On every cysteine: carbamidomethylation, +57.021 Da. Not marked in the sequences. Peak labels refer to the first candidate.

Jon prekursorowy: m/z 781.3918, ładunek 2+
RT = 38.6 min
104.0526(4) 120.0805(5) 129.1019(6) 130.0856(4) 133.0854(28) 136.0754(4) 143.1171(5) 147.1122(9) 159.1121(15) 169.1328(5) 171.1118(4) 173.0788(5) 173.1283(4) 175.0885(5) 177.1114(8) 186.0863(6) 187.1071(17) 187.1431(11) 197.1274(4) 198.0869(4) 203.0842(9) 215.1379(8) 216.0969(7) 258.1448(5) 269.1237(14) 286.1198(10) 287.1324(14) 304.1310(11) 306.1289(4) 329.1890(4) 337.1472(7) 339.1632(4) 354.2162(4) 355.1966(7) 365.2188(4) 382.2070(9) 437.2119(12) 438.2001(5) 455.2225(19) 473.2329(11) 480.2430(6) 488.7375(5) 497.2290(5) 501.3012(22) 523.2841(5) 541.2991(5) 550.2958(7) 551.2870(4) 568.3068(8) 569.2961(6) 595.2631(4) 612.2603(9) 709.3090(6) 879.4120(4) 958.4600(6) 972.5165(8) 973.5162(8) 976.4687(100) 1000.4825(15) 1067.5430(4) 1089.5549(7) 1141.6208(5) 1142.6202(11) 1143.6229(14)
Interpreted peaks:
ion	m/z
y1 +K	147.1122
y3 +FA	365.2188
y4 +D	480.2430
y5 +D	595.2631
y6 +N	709.3090
y8 +GI	879.4120
y9 +P	976.4687
y9++	488.7375
y10 +I	1089.5549
b2 +SV	187.1071
b3 +A	258.1448
b5 +NT	473.2329
y1-H2O	129.1019
y1-NH3	130.0856
y9-H2O	958.4600
b5-H2O	455.2225
b6-H2O	568.3068
b6-NH3	569.2961
a2	159.1121
int(VA-CO)	143.1171
int(VA)	171.1118
int(AN)	186.0863
int(TI-CO)	187.1431
int(TI-H2O)	197.1274
int(NT-H2O)	198.0869
int(TI)	215.1379
int(NT)	216.0969
int(ANT-H2O)	269.1237
int(ANT)	287.1324
int(PGIN)	382.2070
int(PGINDD)	612.2603
imm F	120.0805
Candidates, best first: {"SVANTIPGINDDFAK": 0.90}
Chemical formula: C68H108N18O24 | Theoretical neutral mass: 1560.7784 Da | Error: -6.0 ppm | Bonds covered: 10 of 14 | Observed mass: 1560.769 Da | Stretches of unproven order: S1-V2, N4-T5, G8-I9, F13-A14

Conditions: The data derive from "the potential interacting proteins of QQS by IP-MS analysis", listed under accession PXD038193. Species of origin: Arabidopsis thaliana. Recorded for this sample: material: anthers; time: flower stage 12-15; genotype: QQS overexpression (35S:QQS-Flag); extract: anti-FLAG immunoprecipitation. Enzymatic digestion was performed using trypsin. Acquisition details: instrument LTQ, fragmentation HCD.